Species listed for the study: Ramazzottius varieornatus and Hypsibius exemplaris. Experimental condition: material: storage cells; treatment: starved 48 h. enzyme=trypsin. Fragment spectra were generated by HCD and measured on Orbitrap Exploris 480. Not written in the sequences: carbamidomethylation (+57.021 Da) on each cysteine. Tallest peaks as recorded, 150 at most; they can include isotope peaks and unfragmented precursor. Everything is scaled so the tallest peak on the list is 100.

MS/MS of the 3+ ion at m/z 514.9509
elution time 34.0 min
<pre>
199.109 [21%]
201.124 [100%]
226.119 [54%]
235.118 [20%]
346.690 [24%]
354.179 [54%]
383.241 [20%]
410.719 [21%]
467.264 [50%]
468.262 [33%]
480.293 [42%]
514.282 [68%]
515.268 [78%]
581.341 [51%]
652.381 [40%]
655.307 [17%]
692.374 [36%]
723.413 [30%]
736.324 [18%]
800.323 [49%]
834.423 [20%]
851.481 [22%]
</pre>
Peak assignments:
| m/z | ion |
|---|---|
| 383.241 | y(3) |
| 480.293 | y(4) |
| 581.341 | y(5) |
| 652.381 | y(6) |
| 723.413 | y(7) |
| 851.481 | y(8) |
| 467.264 | b(4) |
| 692.374 | b(6) |
| 199.109 | internal TP |
| 226.119 | internal PQ |
| 235.118 | internal PH |
| 354.179 | internal PQQ |
Candidates, best first:
1. LPQQPQQAATPHVK (almost certain)
Chemical formula: C68H111N21O20
Theoretical neutral mass: 1541.8314 Da
Mass error: -0.4 ppm
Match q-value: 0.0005
Protein: LsmAD domain-containing protein (RvY_12119, A0A1D1VIB6)
Measured neutral mass: 1541.831 Da